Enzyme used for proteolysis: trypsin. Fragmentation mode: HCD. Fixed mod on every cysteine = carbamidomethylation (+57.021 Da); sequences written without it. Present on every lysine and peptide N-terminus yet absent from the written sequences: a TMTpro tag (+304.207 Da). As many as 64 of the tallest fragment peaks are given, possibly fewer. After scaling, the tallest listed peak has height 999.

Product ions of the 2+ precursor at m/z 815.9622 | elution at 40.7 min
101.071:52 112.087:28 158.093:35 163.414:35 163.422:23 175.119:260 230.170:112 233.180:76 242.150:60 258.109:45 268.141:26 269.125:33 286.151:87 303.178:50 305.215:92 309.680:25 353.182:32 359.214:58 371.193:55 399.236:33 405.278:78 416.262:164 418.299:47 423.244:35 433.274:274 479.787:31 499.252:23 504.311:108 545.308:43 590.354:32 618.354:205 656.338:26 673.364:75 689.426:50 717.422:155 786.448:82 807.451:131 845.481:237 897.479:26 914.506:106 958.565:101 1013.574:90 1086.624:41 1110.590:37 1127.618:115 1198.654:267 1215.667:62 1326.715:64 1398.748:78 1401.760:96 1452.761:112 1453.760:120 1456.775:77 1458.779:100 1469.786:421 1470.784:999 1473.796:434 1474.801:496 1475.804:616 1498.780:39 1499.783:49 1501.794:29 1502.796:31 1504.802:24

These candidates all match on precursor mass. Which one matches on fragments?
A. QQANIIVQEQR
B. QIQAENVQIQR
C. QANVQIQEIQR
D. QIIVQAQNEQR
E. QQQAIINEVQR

C - QANVQIQEIQR. Matching b and y ions: 4 for A, 6 for B, 18 for C, 4 for D and 4 for E.

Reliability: 99%
Fragment matches: 101.07 immonium Q, 112.09 immonium R-NH3, 158.09 y_1-NH3, 175.12 y_1, 286.15 y_2-NH3, 303.18 y_2, 305.22 whole tag, 353.18 int(IQE-H2O), 371.19 int(IQE), 399.24 y_3-NH3, 405.28 a_1, 416.26 y_3, 433.27 b_1, 499.25 int(QIQE), 504.31 b_2, 545.31 y_4, 590.35 a_3, 618.35 b_3, 656.34 y_5-NH3, 673.36 y_5, 689.43 a_4, 717.42 b_4, 786.45 y_6, 807.45 precursor-NH3^2+, 845.48 b_5, 897.48 y_7-NH3, 914.51 y_7, 958.57 b_6, 1013.57 y_8, 1086.62 b_7, 1110.59 y_9-NH3, 1127.62 y_9, 1198.65 y_10, 1215.67 b_8